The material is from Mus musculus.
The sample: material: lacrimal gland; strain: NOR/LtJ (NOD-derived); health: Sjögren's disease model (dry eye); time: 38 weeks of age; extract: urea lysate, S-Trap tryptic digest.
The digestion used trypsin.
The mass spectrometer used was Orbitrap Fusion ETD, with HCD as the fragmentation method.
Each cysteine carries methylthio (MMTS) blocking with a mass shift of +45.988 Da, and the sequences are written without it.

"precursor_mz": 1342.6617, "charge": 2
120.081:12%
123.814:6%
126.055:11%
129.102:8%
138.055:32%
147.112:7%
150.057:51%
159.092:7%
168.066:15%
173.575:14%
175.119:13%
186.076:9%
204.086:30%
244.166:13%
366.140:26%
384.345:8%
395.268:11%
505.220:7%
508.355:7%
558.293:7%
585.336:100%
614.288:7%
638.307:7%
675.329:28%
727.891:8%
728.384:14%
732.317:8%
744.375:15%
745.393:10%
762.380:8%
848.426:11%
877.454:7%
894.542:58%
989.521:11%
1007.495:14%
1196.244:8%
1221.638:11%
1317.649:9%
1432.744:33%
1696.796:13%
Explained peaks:
y1: 175.119
y5: 585.336
y8: 894.542
y11: 1221.638
y13: 1432.744
b4-H2O: 395.268
b7-H2O: 744.375
Candidate peptides:
1) VLLSICSLLCDPNPDDPLVPEIAR [0.90]
Mods: only the fixed ones
Chemical formula: C116H194N28O36S4
Explained intensity: 36%
Residues whose order the peaks leave open: V1-D11, P12-N13, P14-D16, P17-V19, P20-A23